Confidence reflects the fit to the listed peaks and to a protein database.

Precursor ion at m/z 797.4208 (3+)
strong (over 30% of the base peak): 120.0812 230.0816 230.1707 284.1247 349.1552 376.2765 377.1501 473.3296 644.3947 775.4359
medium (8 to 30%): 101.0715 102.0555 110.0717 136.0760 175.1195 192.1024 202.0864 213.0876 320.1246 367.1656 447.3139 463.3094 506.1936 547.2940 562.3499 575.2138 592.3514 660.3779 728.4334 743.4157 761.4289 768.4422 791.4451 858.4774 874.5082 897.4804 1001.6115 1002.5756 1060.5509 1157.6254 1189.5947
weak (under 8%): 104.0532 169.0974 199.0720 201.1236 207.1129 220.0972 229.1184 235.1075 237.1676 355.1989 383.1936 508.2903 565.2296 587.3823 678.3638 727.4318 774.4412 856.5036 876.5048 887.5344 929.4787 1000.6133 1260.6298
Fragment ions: 175.1195 y1; 508.2903 y4; 768.4422 y6; 897.4804 y7; 1060.5509 y8; 1189.5947 y9; 1260.6298 y10; 547.2940 b3; 660.3779 b4; 761.4289 b5; 874.5082 b6; 1002.5756 b7; 743.4157 b5-H2O; 856.5036 b6-H2O; 101.0715 imm Q; 102.0555 imm E; 120.0812 imm F; 136.0760 imm Y; 230.1707 tag ion
Sequence: (+229.16)-ESTITLQQAEYEFLSFVR
Certainty: almost certain, 99%
PTMs: a TMT 6/10/11-plex tag on the N-terminus; Calculated mass: 2389.2368 Da; Error: +1.6 ppm; Share of listed intensity explained: 30%; Bond coverage: 12 of 17; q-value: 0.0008; Protein: Oligoribonuclease, mitochondrial (REXO2, Q9Y3B8); Protein positions: 112-129; Taxon: Homo sapiens; Measured neutral mass: 2389.241 Da; Order taken from the database: E1-T3, F13-L14, S15-V17

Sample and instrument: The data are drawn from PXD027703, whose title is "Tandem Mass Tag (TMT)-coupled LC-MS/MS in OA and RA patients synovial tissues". Species: Homo sapiens. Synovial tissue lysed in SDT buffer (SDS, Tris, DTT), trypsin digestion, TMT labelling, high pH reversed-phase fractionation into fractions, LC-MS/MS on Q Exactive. The sample: run type: fraction series; material: synovial tissue; mixed groups: rheumatoid arthritis pools and osteoarthritis pools; extract: high pH reversed-phase peptide fraction. Digestion enzyme: trypsin. Acquired on Q Exactive with HCD.